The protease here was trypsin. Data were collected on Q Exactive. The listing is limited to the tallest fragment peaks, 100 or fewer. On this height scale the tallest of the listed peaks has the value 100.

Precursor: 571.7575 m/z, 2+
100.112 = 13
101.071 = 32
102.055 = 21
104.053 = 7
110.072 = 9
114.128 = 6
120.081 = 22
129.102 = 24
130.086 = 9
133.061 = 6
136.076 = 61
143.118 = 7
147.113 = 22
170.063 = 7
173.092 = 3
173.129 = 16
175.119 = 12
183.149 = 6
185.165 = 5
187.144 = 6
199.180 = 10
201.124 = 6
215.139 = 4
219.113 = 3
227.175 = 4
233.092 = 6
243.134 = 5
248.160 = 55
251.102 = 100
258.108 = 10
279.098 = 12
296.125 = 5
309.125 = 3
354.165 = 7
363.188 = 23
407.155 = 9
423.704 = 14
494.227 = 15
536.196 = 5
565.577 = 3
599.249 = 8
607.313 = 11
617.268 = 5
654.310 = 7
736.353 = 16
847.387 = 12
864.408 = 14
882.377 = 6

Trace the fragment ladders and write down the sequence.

The uncharged mass of the precursor at m/z 571.7575 (2+) is 1141.500 Da.

y ions: C-terminus first, starting mass water plus a proton (19.018):
y1 147.113: +128.095 = K
y2 248.160: +101.047 = T
y3 363.188: +115.028 = possibly D
y4 494.227: +131.039 = M
y5 607.313: +113.086 = L/I
y6 736.353: +129.040 = E
y7 864.408: +128.055 = Q
From the last y ion up to MH+: 278.10 = possibly D + Y, or F + M (order not shown)

b series, N-terminal residue first, counted from a proton (1.007):
b2 279.098: +278.091 = possibly D + Y, or F + M, or M + M(+15.99) (order not shown)
b3 407.155: +128.057 = Q
b4 536.196: +129.041 = E

Together the steps give [278.091]QELM[115.028]TK, with each open stretch written as its mass. L = Leu or Ile.

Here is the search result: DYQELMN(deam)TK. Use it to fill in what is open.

- DY: calculated 278.090, observed 278.091
- N(deam): calculated 115.027, observed 115.028
The whole peptide comes to 1141.496 Da, against 1141.500 measured.

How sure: 99%
Assigned peaks: [(101.07, "imm. Q"), (102.06, "imm. E"), (104.05, "imm. M"), (129.10, "y1-H2O"), (130.09, "y1-NH3"), (136.08, "imm. Y"), (147.11, "y1"), (215.14, "int. EL-CO"), (243.13, "int. EL"), (248.16, "y2"), (251.10, "a2"), (258.11, "int. QE"), (279.10, "b2"), (363.19, "y3"), (407.16, "b3"), (423.70, "y7-H2O++"), (494.23, "y4"), (536.20, "b4"), (607.31, "y5"), (736.35, "y6"), (847.39, "y7-NH3"), (864.41, "y7")]